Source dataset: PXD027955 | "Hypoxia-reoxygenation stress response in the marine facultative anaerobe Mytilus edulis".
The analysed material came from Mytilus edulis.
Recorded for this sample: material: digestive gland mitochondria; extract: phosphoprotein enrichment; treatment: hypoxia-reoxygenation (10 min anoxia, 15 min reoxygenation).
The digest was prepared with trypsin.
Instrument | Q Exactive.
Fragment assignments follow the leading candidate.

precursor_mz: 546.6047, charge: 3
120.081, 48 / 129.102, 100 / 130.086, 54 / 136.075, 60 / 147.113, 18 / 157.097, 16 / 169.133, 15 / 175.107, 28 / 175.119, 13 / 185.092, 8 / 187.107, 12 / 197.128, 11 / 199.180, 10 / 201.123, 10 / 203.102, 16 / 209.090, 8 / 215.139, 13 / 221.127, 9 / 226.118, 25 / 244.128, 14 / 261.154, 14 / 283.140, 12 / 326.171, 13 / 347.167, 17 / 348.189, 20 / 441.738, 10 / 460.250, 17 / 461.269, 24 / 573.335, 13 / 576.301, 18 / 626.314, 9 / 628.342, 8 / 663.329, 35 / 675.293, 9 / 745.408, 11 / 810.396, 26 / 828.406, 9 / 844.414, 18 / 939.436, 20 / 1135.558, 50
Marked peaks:
y1: 147.113
y2: 261.154
y3: 348.189
y4: 461.269
y5: 576.301
y6: 663.329
y7: 810.396
y8: 939.436
y10: 1135.558
b2: 203.102
b8: 828.406
y1-H2O: 129.102
y1-NH3: 130.086
y2-NH3: 244.128
b2-H2O: 185.092
a2: 175.107
internal PV-CO: 169.133
internal PV: 197.128
internal LS: 201.123
internal PVE: 326.171
internal PVEFSD: 675.293
immonium F: 120.081
Proposed sequence: TTGDKPVEFSDLSNK
Confidence: very high
Mods: none
Chemical formula: C70H112N18O27
Cleavages seen: 10 of 14
Protein match: Tyrosine-protein kinase (MEDL_6393, A0A8S3Q462)
Neutral mass: 1636.792 Da
Order not fixed by the main ion series: G3-K5, P6-V7